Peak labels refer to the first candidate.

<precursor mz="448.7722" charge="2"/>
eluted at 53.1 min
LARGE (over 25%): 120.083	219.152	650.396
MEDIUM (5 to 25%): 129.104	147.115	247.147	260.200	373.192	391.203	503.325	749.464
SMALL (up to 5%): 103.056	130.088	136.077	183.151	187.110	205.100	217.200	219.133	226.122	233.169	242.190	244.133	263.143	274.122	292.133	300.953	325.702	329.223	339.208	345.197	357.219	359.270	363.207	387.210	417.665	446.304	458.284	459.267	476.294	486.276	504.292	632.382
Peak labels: y1 +K = 147.12, y2 +L = 260.20, y3 +V = 359.27, y4 +S = 446.30, y5 +G = 503.33, y6 +F = 650.40, y6 2+ = 325.70, y7 +V = 749.46, b2 +FV = 247.15, y1-H2O = 129.10, y1-NH3 = 130.09, y2-H2O = 242.19, y6-H2O = 632.38, a2 = 219.15, int. SV = 187.11, int. FG = 205.10, int. GSV-H2O = 226.12, int. GSV = 244.13, int. FGS-H2O = 274.12, int. FGS = 292.13, int. GSVL = 357.22, int. VFGS = 391.20, immonium F = 120.08
Rank 1: FVFGSVLK, 99%
Monoisotopic mass: 895.5167 Da
Intensity explained: 90%
Precursor neutral mass: 895.530 Da
Order not shown by the fragments: none

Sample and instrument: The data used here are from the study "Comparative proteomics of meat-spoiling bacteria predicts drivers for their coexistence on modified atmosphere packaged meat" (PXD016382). Sample details: material: bacterial cells; medium: meat simulation medium; time: exponential growth phase. The peptides result from digestion with trypsin. Instrument: Q Exactive HF-X, HCD.